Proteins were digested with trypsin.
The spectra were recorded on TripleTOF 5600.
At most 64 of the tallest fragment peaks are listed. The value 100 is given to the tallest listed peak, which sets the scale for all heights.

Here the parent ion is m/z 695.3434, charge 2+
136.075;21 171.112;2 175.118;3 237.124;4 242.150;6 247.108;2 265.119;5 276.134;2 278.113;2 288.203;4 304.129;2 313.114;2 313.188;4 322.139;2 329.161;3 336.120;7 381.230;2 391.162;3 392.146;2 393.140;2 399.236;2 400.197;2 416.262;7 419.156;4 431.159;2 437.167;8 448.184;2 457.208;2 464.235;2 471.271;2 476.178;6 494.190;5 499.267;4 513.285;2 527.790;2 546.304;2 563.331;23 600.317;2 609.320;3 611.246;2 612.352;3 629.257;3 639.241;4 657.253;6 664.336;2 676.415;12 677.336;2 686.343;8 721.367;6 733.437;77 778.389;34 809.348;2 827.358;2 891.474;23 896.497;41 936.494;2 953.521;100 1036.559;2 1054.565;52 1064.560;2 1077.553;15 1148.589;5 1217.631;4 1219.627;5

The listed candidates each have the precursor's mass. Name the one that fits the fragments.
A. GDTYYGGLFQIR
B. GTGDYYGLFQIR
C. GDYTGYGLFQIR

Option C: GDYTGYGLFQIR. For the b and y ions, the match counts are 12 for A, 10 for B and 17 for C.

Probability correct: 0.99
Peaks accounted for:
- 136.075: imm Y
- 171.112: internal GL
- 175.118: y_1
- 237.124: internal YT-CO
- 242.150: internal QI
- 247.108: internal YT-H2O
- 265.119: internal YT
- 276.134: internal FQ
- 278.113: internal GYG
- 288.203: y_2
- 304.129: internal YTG-H2O
- 322.139: internal YTG
- 336.120: b_3
- 399.236: y_3-NH3
- 416.262: y_3
- 419.156: b_4-H2O
- 437.167: b_4
- 476.178: b_5-H2O
- 494.190: b_5
- 527.790: y_9++
- 546.304: y_4-NH3
- 563.331: y_4
- 600.317: y_10-H2O++
- 609.320: y_10++
- 629.257: a_6
- 639.241: b_6-H2O
- 657.253: b_6
- 676.415: y_5
- 686.343: prec-H2O++
- 733.437: y_6
- 809.348: b_8-H2O
- 827.358: b_8
- 896.497: y_7
- 936.494: y_8-NH3
- 953.521: y_8
- 1036.559: y_9-H2O
- 1054.565: y_9
- 1217.631: y_10